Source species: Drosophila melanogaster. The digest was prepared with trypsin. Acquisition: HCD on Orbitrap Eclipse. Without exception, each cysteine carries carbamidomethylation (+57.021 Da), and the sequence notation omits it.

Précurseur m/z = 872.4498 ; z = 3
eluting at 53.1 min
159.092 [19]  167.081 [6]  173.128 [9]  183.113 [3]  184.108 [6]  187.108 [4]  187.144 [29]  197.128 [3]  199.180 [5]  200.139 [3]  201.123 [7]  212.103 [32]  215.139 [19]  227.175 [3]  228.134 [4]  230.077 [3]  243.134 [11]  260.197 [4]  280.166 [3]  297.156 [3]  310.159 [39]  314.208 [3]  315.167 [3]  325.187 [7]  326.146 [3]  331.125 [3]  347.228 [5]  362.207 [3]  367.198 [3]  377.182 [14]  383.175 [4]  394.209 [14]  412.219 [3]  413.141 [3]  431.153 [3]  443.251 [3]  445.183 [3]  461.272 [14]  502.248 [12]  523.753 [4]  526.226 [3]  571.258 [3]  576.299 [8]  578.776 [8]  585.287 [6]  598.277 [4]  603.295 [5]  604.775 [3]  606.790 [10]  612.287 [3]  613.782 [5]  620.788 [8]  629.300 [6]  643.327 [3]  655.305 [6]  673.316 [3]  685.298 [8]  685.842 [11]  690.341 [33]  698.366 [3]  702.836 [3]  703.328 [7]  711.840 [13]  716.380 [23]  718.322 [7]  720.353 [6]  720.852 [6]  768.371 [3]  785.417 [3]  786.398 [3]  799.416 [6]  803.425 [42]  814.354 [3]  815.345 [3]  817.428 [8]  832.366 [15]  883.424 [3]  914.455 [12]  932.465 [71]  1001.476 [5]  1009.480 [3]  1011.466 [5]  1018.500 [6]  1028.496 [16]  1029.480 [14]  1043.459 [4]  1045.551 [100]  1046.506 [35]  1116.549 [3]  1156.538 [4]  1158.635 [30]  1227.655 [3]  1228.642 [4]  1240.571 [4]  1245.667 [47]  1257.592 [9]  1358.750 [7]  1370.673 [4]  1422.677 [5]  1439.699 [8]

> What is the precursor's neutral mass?
2614.328 Da, from (m/z − 1.00728) × 3.

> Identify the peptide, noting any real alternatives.
TIFK[Biotin]TDNPNLSIIEINDNSIK 90%

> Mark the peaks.
y(2) +IK = 260.197; y(3) +S = 347.228; y(4) +N = 461.272; y(5) +D = 576.299; y(6) +N = 690.341; y(7) +I = 803.425; y(9) +IE = 1045.551; y(10) +I = 1158.635; y(11) +S = 1245.667; y(12) +L = 1358.750; b(2) +TI = 215.139; b(3) +F = 362.207; b(4) +K[Biotin] = 716.380; b(5) +T = 817.428; b(7) +DN = 1046.506; b(7)^2 = 523.753; b(9) +PN = 1257.592; b(9)^2 = 629.300; b(10) +L = 1370.673; b(10)^2 = 685.842; y(6)-NH3 = 673.316; y(7)-NH3 = 786.398; y(11)-H2O = 1227.655; y(11)-NH3 = 1228.642; b(2)-H2O = 197.128; b(4)-H2O = 698.366; b(5)-H2O = 799.416; b(7)-H2O = 1028.496; b(7)-NH3 = 1029.480; b(9)-NH3 = 1240.571; b(9)-NH3^2 = 620.788; b(11)-H2O = 1439.699; b(11)-H2O^2 = 720.353; b(11)-NH3^2 = 720.852; a(2) = 187.144; a(7) = 1018.500; int LS-CO = 173.128; int LS-H2O = 183.113; int NP-CO = 184.108; int II-CO = 199.180; int NL-CO = 200.139; int LS = 201.123; int NP = 212.103; int II = 227.175; int NL = 228.134; int DN = 230.077; int IE = 243.134; int NLS-H2O = 297.156; int LSI = 314.208; int NLS = 315.167; int PNL = 325.187; int NPN = 326.146; int TDN = 331.125; int PNLS = 412.219; int NDNS = 431.153; int SIIE = 443.251; int FK[Biotin] = 502.248; int K[Biotin]TD = 571.258; int FK[Biotin]T-H2O = 585.287; int FK[Biotin]T = 603.295; int K[Biotin]TDN = 685.298; int FK[Biotin]TD = 718.322

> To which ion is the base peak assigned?
m/z 1045.551 is labelled y(9), which refers to the last 9 residues (IEINDNSIK), charge 1+.